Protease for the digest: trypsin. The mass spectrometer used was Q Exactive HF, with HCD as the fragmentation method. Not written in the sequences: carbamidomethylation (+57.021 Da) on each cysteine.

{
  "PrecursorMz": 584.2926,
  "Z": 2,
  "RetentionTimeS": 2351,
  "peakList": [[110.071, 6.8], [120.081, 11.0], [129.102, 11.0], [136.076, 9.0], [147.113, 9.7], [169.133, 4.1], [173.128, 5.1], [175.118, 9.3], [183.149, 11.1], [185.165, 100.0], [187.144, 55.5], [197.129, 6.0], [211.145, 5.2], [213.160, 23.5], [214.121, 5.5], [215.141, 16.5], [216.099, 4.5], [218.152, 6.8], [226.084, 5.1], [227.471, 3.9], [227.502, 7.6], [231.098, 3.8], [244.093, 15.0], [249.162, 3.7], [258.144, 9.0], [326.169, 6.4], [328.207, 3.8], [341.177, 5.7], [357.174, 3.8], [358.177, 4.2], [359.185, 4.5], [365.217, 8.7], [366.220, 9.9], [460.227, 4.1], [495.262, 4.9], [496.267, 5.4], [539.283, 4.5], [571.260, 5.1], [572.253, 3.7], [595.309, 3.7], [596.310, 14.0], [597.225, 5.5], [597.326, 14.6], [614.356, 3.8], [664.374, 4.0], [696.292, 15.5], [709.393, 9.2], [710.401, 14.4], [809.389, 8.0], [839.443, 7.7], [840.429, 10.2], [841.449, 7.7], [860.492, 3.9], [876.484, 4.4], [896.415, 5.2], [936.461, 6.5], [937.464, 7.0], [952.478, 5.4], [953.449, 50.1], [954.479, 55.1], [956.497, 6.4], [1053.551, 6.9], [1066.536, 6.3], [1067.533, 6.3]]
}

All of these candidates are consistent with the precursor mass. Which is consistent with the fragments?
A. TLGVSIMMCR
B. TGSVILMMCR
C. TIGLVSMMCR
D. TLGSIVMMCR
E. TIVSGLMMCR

D fits best.

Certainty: 0.90
Peak identities: 175.118 [y1] | 597.225 [y4] | 696.292 [y5] | 809.389 [y6] | 896.415 [y7] | 953.449 [y8] | 1066.536 [y9] | 215.141 [b2] | 359.185 [b4] | 197.129 [b2-H2O] | 341.177 [b4-H2O] | 187.144 [a2] | 258.144 [int. LGS] | 1067.533 [y9 M+1]